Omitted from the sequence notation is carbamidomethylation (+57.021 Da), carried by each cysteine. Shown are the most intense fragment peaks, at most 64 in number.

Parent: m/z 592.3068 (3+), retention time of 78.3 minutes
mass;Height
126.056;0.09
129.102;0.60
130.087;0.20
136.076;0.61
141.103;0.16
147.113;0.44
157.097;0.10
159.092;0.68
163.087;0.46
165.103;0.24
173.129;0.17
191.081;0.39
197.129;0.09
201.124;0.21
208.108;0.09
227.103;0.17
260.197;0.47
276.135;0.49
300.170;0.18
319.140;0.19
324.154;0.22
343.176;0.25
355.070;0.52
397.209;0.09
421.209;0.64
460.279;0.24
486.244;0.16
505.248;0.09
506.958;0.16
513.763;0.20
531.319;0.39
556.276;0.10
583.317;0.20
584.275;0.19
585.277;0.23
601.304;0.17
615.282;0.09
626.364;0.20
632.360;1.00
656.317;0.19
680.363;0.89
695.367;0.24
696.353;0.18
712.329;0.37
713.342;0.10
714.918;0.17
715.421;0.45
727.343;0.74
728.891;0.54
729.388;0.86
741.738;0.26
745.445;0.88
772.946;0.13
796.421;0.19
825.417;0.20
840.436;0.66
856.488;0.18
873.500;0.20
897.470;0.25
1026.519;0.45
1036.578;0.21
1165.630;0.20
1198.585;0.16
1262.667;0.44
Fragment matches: 147.11: y1 +K; 260.20: y2 +L; 460.28: y4 +AE; 531.32: y5 +A; 632.36: y6 +T; 745.45: y7 +L; 873.50: y8 +Q; 1036.58: y9 +Y; 1165.63: y10 +E; 583.32: y10^2; 1262.67: y11 +P; 680.36: y12^2 +P; 728.89: y13^2 +P; 191.08: b1 +(carb)-F; 319.14: b2 +Q; 129.10: y1-H2O; 130.09: y1-NH3; 856.49: y8-NH3; 163.09: a1; 227.10: internal-PE; 324.15: internal-PPE; 421.21: internal-PPPE; 584.28: internal-PPPEY; 615.28: internal-PPEYQ; 712.33: internal-PPPEYQ; 136.08: immonium Y; 729.39: y13^2+i
Proposed sequence: (carb)-FQPPPEYQLTAAELK
Est. probability: 0.99
Modified residues: carbamylation on the N-terminus; Elemental formula: C82H123N19O25; Backbone bonds with an ion: 13 of 14; Species: Homo sapiens; Observed mass: 1773.899 Da; Residues the ladder does not order: A12-E13

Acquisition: Sampled organism(s): Homo sapiens. The sample: strain: U2OS; treatment: untreated; time: 0 h; extract: His10-SUMO-2 conjugate purification (denaturing). Digestion: trypsin. These are HCD spectra.